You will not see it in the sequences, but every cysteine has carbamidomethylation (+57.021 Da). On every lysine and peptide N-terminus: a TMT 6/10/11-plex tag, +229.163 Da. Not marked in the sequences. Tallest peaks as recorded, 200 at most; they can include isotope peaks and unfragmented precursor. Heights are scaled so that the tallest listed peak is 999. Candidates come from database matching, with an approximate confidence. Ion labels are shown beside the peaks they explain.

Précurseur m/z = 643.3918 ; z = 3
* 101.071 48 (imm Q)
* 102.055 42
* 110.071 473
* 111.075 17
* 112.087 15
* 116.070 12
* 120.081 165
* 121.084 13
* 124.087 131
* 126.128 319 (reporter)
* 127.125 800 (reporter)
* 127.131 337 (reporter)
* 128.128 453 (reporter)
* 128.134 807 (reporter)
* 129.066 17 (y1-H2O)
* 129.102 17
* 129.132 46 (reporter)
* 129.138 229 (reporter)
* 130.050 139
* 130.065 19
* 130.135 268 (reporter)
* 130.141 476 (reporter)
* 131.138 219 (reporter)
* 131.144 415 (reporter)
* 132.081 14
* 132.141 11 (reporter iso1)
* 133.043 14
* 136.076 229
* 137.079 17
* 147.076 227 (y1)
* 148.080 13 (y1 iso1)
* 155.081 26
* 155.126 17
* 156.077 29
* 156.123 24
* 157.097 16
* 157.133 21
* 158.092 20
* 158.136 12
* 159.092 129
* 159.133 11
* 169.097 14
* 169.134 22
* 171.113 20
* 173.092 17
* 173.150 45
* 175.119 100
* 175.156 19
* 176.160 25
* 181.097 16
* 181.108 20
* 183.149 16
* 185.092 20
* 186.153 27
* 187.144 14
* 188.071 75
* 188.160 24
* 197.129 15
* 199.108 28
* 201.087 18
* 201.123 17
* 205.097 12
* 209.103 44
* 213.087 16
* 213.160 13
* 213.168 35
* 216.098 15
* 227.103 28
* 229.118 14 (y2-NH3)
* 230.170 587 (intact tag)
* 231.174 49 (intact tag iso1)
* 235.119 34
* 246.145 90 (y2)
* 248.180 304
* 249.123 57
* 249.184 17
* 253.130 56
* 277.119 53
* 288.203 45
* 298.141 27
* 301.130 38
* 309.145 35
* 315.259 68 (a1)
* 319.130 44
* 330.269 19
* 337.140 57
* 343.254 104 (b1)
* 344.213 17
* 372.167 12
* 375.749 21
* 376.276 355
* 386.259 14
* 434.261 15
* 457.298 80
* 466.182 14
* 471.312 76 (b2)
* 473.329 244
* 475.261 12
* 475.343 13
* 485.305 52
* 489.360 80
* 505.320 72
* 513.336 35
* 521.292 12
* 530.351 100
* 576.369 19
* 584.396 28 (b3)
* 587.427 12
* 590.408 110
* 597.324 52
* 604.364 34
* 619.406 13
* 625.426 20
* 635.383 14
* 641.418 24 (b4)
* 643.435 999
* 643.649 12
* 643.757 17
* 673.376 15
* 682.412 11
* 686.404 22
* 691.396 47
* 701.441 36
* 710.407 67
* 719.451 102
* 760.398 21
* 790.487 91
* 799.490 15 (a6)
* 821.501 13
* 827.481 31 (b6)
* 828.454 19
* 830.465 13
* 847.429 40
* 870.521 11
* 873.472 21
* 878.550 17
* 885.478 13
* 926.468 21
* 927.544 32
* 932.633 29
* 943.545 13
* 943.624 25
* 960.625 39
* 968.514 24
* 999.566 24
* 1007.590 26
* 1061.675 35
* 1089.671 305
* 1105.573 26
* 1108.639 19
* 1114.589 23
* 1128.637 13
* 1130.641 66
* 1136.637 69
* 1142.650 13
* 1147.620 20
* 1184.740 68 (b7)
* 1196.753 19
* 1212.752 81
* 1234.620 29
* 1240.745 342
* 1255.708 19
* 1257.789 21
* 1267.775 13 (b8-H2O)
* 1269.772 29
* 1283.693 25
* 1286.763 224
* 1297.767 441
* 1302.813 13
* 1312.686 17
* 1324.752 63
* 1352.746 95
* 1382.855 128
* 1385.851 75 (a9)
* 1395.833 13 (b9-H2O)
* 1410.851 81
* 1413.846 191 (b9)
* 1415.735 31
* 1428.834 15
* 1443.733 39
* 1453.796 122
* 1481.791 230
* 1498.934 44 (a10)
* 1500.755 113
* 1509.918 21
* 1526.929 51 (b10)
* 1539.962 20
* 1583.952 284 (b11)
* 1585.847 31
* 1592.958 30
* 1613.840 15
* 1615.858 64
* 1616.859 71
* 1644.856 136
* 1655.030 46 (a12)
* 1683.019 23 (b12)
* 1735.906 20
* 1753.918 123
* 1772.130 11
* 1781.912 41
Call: IQIGADKTQIGVVQ [90%]
Molecular formula: C80[13C]8H152N20[15N]2O25; Calculated mass: 1927.1508 Da; Precursor error: +1.4 ppm; Intensity explained: 40%; Cleavages seen: 11 of 13; Species: Homo sapiens; Observed mass: 1927.154 Da; Specificity: one end was not made by the enzyme

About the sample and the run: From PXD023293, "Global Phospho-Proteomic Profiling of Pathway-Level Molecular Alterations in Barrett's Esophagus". Species of origin: Homo sapiens. Recorded for this sample: material: esophageal biopsy; multiplexed: Barrett's esophagus, paired adjacent normal and non-Barrett's control biopsies. The proteins underwent trypsin digestion. The data come from Q Exactive HF-X. Fragment m/z values are singly charged equivalents where a charge could be assigned, and as recorded otherwise.